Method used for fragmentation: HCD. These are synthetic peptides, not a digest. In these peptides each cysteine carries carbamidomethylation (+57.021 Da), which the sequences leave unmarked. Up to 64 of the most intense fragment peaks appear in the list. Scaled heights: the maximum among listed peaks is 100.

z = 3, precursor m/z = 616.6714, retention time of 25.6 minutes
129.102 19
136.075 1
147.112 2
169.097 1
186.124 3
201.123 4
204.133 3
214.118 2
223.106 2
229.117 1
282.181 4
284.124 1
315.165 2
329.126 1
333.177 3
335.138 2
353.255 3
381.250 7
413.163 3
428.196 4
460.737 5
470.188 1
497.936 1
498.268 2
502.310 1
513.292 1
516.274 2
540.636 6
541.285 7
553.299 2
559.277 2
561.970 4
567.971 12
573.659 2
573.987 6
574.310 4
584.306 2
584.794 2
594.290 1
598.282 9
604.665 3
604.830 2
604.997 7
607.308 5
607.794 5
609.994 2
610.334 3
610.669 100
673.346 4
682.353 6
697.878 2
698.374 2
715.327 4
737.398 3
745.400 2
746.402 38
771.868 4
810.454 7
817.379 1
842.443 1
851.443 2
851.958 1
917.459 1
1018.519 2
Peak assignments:
- y1+, 147.112
- y9++, 604.830
- y10++, 697.878
- y11++, 746.402
- y11+++, 497.936
- y12++, 810.454
- y12+++, 540.636
- y13+++, 573.659
- b2+, 229.117
- b11++, 745.400
- b13++, 851.443
- y1-H2O+, 129.102
- y4-NH3+, 498.268
- y11-H2O++, 737.398
- b13-H2O++, 842.443
- a2+, 201.123
- precursor-H2O+++, 610.669
- y10++ isotope, 698.374
Top hit: EVKPWHRWTLRPDK
Chance of being right: 90%
Monoisotopic mass: 1846.9955 Da | Error: -1.7 ppm | Backbone bonds with an ion: 7 of 13 | Precursor neutral mass: 1846.992 Da | Stretches of unproven order: H6-R11, P12-D13